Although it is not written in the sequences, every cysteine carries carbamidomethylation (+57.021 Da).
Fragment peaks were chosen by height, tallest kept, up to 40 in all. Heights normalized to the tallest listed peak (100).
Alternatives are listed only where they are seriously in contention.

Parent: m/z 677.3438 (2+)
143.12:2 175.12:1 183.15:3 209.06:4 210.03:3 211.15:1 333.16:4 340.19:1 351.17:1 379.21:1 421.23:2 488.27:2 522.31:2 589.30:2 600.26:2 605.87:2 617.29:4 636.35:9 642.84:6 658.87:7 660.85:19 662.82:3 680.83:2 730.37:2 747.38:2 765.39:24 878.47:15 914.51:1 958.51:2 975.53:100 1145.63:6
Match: ADGIPIENYIAR and a sodium ion in place of a proton (+21.982 Da), position not fixed by the fragments
Estimated probability: 90%
Lower-ranked matches: none
Protein: Betaine lipid synthase (BTA1, Q6DN05); Species: Chlamydomonas reinhardtii; Precursor neutral mass: 1352.673 Da
Fragment ions: y1 = 175.12 | int. IP-CO = 183.15 | b2 = 209.06 | int. IP = 211.15 | int. PIE = 340.19 | y8(2+) = 488.27 | y4 = 522.31 | b6 = 589.30 | y5 = 636.35 | y6-H2O = 747.38 | y6 = 765.39 | y7 = 878.47 | y8-NH3 = 958.51 | y8 = 975.53 | y10 = 1145.63

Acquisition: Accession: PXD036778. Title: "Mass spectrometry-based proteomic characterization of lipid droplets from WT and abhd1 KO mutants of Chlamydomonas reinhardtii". The origin of the sample is Chlamydomonas reinhardtii. Experimental condition: material: isolated lipid droplets; treatment: nitrogen starvation; genotype: wild type. The peptides come from proteins digested with trypsin. Which instrument? Q Exactive HF.